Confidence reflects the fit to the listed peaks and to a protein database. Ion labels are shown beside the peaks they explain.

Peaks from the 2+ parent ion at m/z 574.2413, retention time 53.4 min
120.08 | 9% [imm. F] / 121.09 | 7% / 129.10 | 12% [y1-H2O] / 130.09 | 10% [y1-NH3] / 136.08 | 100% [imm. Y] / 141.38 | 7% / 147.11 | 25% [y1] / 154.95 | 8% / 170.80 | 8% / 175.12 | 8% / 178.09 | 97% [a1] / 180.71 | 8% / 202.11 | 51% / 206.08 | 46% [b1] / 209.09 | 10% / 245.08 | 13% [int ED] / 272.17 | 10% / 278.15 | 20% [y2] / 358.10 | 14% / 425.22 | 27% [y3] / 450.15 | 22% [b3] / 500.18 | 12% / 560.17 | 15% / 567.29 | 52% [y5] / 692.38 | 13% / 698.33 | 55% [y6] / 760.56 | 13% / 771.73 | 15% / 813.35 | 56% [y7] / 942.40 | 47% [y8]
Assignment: (+42.01)-YEDMAAFMK
Assignment confidence: 99%
Formula: C51H74N10O16S2
Cleavages seen: 7 of 8
From protein: 14-3-3 protein sigma (SFN, P31947)
Organism: Homo sapiens
Order not shown by the fragments: none

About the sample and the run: The origin of the sample is Homo sapiens. Digestion enzyme: trypsin. For these spectra the fragmentation method was HCD.